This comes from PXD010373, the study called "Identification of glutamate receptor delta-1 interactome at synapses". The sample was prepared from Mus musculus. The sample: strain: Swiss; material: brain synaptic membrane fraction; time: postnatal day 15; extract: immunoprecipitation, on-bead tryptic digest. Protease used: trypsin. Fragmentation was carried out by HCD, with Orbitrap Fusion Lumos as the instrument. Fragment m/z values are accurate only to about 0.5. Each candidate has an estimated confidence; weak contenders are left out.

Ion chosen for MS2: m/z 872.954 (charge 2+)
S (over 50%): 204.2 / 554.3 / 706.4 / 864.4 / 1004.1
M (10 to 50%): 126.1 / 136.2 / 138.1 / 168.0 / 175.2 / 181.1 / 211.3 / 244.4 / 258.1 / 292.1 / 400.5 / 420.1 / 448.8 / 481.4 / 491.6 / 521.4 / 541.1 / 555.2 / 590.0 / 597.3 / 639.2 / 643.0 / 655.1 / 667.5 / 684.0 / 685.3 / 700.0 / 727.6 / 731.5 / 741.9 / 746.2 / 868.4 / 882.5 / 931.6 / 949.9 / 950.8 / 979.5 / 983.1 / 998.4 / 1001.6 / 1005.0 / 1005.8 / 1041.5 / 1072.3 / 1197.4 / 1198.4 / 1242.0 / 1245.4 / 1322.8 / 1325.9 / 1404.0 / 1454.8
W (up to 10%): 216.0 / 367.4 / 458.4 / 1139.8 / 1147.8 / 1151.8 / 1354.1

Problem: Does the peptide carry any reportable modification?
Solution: Negative.

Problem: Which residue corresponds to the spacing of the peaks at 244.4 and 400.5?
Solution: Measured gap 156.1 versus residue mass 156.1: a match to arginine (R).

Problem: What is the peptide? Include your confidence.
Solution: YQQETNVSQLPGRPK
ID confidence: high

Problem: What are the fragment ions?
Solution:
m/z 554.3: y5
m/z 882.5: y8
m/z 727.6: y13++
m/z 667.5: y6
m/z 746.2: b6-H2O
m/z 292.1: b2
m/z 491.6: y9++
m/z 555.2: y5 M+1
m/z 1325.9: y12
m/z 244.4: y2
m/z 400.5: y3
m/z 420.1: b3

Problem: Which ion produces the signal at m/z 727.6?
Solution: Ion y13++ is the peak at m/z 727.6: the last 13 residues (QETNVSQLPGRPK), charge 2+.

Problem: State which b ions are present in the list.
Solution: b2 and b3.